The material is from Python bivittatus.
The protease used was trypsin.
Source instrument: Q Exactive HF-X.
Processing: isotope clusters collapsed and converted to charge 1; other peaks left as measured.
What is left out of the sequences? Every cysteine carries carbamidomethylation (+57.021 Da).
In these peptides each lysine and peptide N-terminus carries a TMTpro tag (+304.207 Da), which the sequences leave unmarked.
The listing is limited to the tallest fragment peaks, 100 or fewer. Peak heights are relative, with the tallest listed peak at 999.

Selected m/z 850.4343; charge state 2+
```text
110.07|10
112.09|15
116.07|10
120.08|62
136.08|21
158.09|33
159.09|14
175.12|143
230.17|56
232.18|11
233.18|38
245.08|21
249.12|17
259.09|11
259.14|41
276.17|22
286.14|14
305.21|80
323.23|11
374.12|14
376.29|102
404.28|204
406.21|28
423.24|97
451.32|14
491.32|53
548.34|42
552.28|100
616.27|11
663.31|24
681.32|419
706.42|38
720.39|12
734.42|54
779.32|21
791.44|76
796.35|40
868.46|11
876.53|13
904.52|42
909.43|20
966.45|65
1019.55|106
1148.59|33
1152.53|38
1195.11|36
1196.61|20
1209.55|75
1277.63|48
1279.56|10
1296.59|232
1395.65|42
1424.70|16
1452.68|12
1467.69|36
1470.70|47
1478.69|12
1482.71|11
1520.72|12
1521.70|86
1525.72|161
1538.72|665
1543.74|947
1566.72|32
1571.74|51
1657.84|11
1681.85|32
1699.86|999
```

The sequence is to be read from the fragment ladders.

Taking the precursor at m/z 850.4343 with its charge of 2+, we get a neutral mass of 1698.854 Da.

y ladder (C-terminus first), start = water + proton (19.018):
y1 175.12: +156.10 = R
y2 276.17: +101.05 = T
y3 423.24: +147.07 = F
y4 552.28: +129.04 = E
y5 681.32: +129.04 = E
y6 796.35: +115.03 = D
y7 909.43: +113.08 = L/I
y8 966.45: +57.02 = G
y9 1152.53: +186.08 = W
y10 1209.55: +57.02 = G
y11 1296.59: +87.04 = S
Delta mass, final y ion to intact peptide (MH+): 403.27 = V with the terminal +304.21

With a proton (1.007) as the starting point, the b ladder from the N-terminus reads:
b1 404.28: +403.27 = V with the terminal +304.21
b2 491.32: +87.04 = S
b3 548.34: +57.02 = G
b4 734.42: +186.08 = W
b5 791.44: +57.02 = G
b6 904.52: +113.08 = L/I
b7 1019.55: +115.03 = D
b8 1148.59: +129.04 = E
b9 1277.63: +129.04 = E
b10 1424.70: +147.07 = F
Interval from the last b ion to the full peptide (MH+ less H2O): 257.15 = possibly R + T

This spectrum was matched to VSGWGLDEEFTR, which has a computed mass of 1698.854 Da. Telling L from I takes more than these masses.

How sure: firm, 99%
Identified fragments: p at 1699.86, y5 at 681.32, y11 at 1296.59, b1 at 404.28, y1 at 175.12, b7 at 1019.55, a1 at 376.29, y4 at 552.28, y3 at 423.24, intact tag at 305.21, b5 at 791.44, y10 at 1209.55, y8 at 966.45, F immonium at 120.08, b4 at 734.42, b2 at 491.32, b9 at 1277.63, b3 at 548.34, b6 at 904.52, y2-NH3 at 259.14, y6 at 796.35, y9 at 1152.53, a4 at 706.42, b8 at 1148.59, y1-NH3 at 158.09, y3-NH3 at 406.21, y5-H2O at 663.31, y2 at 276.17, y6-NH3 at 779.32, y7 at 909.43, b10 at 1424.70, R-NH3 immonium at 112.09, int. GLD at 286.14, W immonium at 159.09, int. DEE at 374.12, a6 at 876.53, y11-NH3 at 1279.56